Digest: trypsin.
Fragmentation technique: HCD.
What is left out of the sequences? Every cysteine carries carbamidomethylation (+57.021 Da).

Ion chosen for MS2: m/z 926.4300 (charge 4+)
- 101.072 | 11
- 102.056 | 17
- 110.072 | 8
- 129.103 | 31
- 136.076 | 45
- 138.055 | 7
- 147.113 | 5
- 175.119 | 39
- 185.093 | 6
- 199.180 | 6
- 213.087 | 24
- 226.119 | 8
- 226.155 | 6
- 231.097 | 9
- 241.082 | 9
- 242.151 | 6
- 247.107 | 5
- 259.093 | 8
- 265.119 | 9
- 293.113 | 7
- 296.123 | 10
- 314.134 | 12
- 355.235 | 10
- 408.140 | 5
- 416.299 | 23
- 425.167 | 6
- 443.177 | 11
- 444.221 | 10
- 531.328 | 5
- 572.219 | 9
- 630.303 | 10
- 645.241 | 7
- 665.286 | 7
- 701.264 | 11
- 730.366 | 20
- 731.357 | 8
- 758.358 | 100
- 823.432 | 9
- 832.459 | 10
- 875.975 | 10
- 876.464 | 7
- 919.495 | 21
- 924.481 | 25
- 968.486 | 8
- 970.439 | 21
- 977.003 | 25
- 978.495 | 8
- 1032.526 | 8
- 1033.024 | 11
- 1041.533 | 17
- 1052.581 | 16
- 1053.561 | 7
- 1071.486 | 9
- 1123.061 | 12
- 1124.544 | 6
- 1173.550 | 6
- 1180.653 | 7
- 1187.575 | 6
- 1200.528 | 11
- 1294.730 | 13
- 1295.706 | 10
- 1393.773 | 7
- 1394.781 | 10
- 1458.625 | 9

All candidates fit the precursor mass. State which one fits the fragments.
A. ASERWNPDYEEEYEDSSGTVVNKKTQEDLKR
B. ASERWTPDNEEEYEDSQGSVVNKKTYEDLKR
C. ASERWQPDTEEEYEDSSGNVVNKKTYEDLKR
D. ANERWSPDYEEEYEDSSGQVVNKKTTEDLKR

Option C: ASERWQPDTEEEYEDSSGNVVNKKTYEDLKR. Per candidate, the matched b and y ions number 5 for A, 12 for B, 24 for C and 3 for D.

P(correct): 90%
Peak labels: [(758.358, "b6"), (136.076, "Imm-Y"), (175.119, "y1"), (977.003, "y17^2"), (924.481, "y7"), (213.087, "internal PD"), (416.299, "y3"), (919.495, "y16^2"), (970.439, "b8"), (730.366, "a6"), (1041.533, "y18^2"), (102.056, "Imm-E"), (1052.581, "y8"), (1294.730, "y10"), (314.134, "internal PDT"), (1123.061, "y19^2"), (701.264, "internal PDTEEE"), (443.177, "internal PDTE"), (1033.024, "y18-NH3^2"), (1200.528, "b10"), (101.072, "Imm-Q"), (296.123, "internal PDT-H2O"), (630.303, "b5"), (875.975, "y15^2"), (1394.781, "y11 iso1"), (832.459, "y14^2"), (444.221, "b4"), (823.432, "y6"), (1458.625, "b12"), (231.097, "internal TE"), (241.082, "internal EE-H2O"), (572.219, "internal PDTEE"), (265.119, "internal TY"), (1071.486, "b9"), (968.486, "y17-NH3^2"), (259.093, "internal EE"), (1032.526, "y18-H2O^2"), (226.119, "internal QP"), (1180.653, "y9"), (665.286, "b11^2"), (1393.773, "y11"), (293.113, "internal EY"), (1187.575, "y20^2"), (185.093, "internal PD-CO"), (531.328, "y4"), (247.107, "internal TY-H2O"), (408.140, "internal YED")]